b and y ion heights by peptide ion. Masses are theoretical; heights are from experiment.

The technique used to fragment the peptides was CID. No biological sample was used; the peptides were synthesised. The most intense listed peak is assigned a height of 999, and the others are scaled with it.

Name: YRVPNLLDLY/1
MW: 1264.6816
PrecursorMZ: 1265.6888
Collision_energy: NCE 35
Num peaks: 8
419.2401 10 b3
630.3358 10 b5
743.4199 10 b6
847.4560 20 y7
856.5040 30 b7
971.5309 999 b8
1084.6150 60 b9
1102.6255 90 y9

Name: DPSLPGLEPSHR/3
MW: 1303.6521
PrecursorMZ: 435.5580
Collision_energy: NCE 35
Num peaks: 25
175.1190 80 y1
200.1086 20 y3++
213.0870 250 b2
248.6350 450 y4++
300.1190 90 b3
312.1779 30 y2
313.1562 110 y5++
369.6983 40 y6++
398.2090 90 y7++
399.2099 130 y3
413.2031 260 b4
446.7354 909 y8++
496.2627 609 y4
503.2774 230 y9++
510.2558 20 b5
546.7935 999 y10++
565.7775 30 b11++
567.2773 160 b6
595.3198 120 y11++
625.3052 80 y5
680.3614 160 b7
738.3893 10 y6
795.4108 20 y7
809.4039 80 b8
892.4636 10 y8

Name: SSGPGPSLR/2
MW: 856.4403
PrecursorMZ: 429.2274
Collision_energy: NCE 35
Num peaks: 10
175.1190 143 y1
232.0928 48 b3
265.1583 71 y5++
313.6847 999 y6++
329.1456 24 b4
386.1670 214 b5
472.2878 262 y4
529.3093 143 y5
626.3621 309 y6
683.3835 405 y7

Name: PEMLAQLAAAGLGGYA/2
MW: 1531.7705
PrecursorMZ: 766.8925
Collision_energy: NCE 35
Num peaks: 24
253.1183 40 y2
310.1397 20 y3
358.1431 50 b3
367.1612 150 y4
471.2272 90 b4
480.2453 80 y5
537.2667 579 y6
542.2643 110 b5
608.3038 999 y7
670.3229 380 b6
679.3409 959 y8
750.3781 509 y9
783.4069 400 b7
854.4440 839 b8
863.4622 290 y10
925.4811 919 b9
991.5208 160 y11
996.5182 849 b10
1053.5398 120 b11
1062.5579 130 y12
1166.6238 350 b12
1175.6418 40 y13
1223.6453 40 b13
1280.6667 120 b14

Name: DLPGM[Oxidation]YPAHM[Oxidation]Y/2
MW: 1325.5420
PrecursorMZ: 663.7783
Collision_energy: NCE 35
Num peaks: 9
466.1755 10 y3
530.2279 10 b5
549.7228 999 y9++
606.2648 10 y10++
634.2654 60 y5
693.2913 20 b6
797.3287 30 y6
1001.3856 10 y8
1098.4384 30 y9

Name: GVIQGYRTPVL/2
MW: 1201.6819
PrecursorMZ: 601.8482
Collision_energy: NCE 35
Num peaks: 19
270.1812 60 b3
328.2231 100 y3
398.2398 40 b4
429.2708 150 y4
438.2403 20 b8++
455.2613 40 b5
467.2613 140 y8++
486.7667 150 b9++
523.8033 400 y9++
536.3009 999 b10++
573.3375 80 y10++
585.3719 150 y5
618.3246 50 b6
748.4352 90 y6
774.4257 210 b7
805.4567 350 y7
875.4734 260 b8
933.5153 140 y8
1071.5946 30 b10

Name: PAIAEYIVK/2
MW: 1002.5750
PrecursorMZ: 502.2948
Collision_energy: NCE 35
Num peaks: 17
147.1128 20 y1
169.0972 300 b2
246.1812 50 y2
282.1812 160 b3
353.2183 70 b4
359.2653 20 y3
418.2498 30 y7++
453.7684 10 y8++
482.2609 70 b5
522.3286 120 y4
645.3243 50 b6
651.3712 180 y5
722.4083 749 y6
758.4083 90 b7
835.4924 999 y7
857.4767 80 b8
906.5295 290 y8

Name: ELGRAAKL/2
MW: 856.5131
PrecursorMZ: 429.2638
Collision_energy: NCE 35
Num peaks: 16
132.1019 96 y1
243.1339 135 b2
260.1969 192 y2
299.6690 58 b6++
308.2005 77 y6++
331.2340 38 y3
363.7165 999 b7++
364.7425 653 y7++
402.2711 192 y4
456.2565 38 b4
527.2936 38 b5
558.3722 38 y5
598.3307 365 b6
615.3937 538 y6
726.4257 327 b7
728.4777 38 y7

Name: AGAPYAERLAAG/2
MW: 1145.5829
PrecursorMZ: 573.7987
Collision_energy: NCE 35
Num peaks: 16
460.2191 20 b5
465.2456 70 b9++
474.2509 999 y9++
487.2987 110 y5
500.7642 460 b10++
509.7694 110 y10++
531.2562 30 b6
536.2827 480 b11++
616.3413 50 y6
660.2988 20 b7
687.3784 70 y7
816.3999 30 b8
850.4418 30 y8
929.4839 50 b9
947.4945 70 y9
1000.5211 90 b10

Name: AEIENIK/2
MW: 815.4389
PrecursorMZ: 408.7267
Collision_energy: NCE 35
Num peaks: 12
147.1128 70 y1
201.0870 390 b2
260.1969 100 y2
308.6869 10 y5++
314.1711 150 b3
373.2082 30 y6++
374.2398 50 y3
503.2824 200 y4
557.2566 60 b5
616.3665 999 y5
670.3406 90 b6
745.4091 30 y6

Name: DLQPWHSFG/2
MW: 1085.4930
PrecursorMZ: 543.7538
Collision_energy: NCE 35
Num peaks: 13
229.1183 110 b2
357.1768 180 b3
429.6983 190 y7++
447.1987 30 y4
454.2296 10 b4
486.2403 30 y8++
506.2378 160 b8++
633.2780 10 y5
640.3090 20 b5
730.3307 999 y6
777.3679 20 b6
858.3893 90 y7
864.3999 20 b7